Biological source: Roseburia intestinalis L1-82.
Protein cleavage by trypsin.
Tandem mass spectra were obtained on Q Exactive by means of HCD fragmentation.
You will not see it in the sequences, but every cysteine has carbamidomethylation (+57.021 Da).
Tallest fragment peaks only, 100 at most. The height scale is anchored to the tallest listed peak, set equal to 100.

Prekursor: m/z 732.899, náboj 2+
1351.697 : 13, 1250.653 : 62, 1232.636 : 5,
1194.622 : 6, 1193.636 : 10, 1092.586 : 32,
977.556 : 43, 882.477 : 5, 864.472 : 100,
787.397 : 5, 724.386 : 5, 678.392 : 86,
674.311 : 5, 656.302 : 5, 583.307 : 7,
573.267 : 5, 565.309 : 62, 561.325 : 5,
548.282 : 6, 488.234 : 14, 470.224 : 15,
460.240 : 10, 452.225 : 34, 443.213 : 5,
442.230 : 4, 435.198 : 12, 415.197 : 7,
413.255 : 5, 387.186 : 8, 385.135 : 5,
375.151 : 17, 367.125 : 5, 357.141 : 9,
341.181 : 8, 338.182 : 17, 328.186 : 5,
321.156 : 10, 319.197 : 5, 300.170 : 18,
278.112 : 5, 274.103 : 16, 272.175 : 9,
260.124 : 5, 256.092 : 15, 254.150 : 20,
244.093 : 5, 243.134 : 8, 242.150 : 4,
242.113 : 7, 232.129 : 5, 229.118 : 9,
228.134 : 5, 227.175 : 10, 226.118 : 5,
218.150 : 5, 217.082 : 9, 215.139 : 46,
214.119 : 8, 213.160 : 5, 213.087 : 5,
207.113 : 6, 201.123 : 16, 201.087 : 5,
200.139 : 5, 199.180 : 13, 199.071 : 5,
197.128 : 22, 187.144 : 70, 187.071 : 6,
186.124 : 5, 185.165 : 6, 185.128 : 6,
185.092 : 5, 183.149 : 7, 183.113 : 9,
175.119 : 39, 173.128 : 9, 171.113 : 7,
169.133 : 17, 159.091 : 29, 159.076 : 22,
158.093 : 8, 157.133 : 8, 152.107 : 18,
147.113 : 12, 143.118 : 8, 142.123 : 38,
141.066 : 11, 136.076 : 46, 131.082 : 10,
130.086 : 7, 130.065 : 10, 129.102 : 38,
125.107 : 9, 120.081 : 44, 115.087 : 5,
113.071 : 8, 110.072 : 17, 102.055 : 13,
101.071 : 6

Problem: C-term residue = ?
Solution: Arginine, R.

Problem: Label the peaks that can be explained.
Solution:
131.082	int TG-CO
136.076	Y immonium
141.066	int TG-H2O
158.093	y1-NH3
159.076	int TG
159.091	W immonium
175.119	y1
187.144	a2
197.128	b2-H2O
199.071	int TD-H2O
199.180	int II-CO
200.139	int IN-CO
201.123	int DL-CO
215.139	b2
217.082	int TD
227.175	int II
228.134	int IN
229.118	int DL
242.113	int TGT-H2O
254.150	b3-H2O
256.092	int GTD-H2O
260.124	int TGT
272.175	int LW-CO
274.103	int GTD
278.112	int NY
300.170	int LW
321.156	y2-NH3
338.182	y2
375.151	int TGTD
387.186	int GTDL
413.255	int LWI
415.197	int DLW
435.198	y3-NH3
452.225	y3
460.240	a5
470.224	b5-H2O
488.234	b5
548.282	y4-NH3
565.309	y4
583.307	b6-H2O
678.392	y5
724.386	precursor-NH3++
787.397	b7
864.472	y6
882.477	b8-H2O
977.556	y7
1092.586	y8
1193.636	y9
1232.636	y10-H2O
1250.653	y10
1351.697	y11

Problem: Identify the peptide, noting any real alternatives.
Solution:
- LTGTDLWIINYR, 99%

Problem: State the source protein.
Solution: Autolytic lysozyme (lyc, C7G8M6), residues 1344 to 1355.

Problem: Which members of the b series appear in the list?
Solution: b2, b5 and b7.

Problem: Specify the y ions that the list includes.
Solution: y1, y2, y3, y4, y5, y6, y7, y8, y9, y10 and y11.